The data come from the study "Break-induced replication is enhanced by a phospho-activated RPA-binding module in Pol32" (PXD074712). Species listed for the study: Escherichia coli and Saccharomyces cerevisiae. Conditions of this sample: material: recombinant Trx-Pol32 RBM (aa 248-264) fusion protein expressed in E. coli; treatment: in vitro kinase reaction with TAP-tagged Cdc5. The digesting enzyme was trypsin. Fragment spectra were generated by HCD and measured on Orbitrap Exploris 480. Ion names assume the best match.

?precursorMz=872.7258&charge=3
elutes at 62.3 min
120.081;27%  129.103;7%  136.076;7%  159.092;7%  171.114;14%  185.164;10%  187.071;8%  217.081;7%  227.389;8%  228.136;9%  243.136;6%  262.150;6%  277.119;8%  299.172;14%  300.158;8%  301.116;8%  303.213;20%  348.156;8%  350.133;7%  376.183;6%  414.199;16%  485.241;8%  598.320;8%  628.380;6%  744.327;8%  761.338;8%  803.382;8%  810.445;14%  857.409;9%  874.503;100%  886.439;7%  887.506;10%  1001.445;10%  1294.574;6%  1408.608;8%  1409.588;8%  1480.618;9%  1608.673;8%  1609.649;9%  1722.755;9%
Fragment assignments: 303.213 (y2) | 886.439 (y7) | 1001.445 (y8) | 1408.608 (y11) | 1608.673 (y13) | 171.114 (b2) | 300.158 (b3) | 120.081 (Imm-F) | 136.076 (Imm-Y)
Top hit: LGESDFFVIEADEYDCAFFDKR - very likely, 90%
Modified residues: none; Intensity explained: 23%; Cleavages seen: 7 of 21; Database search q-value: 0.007; Neutral mass: 2615.156 Da; Order not shown by the fragments: L1-G2, S4-I9, E10-A11, D12-Y14, C16-D20, K21-R22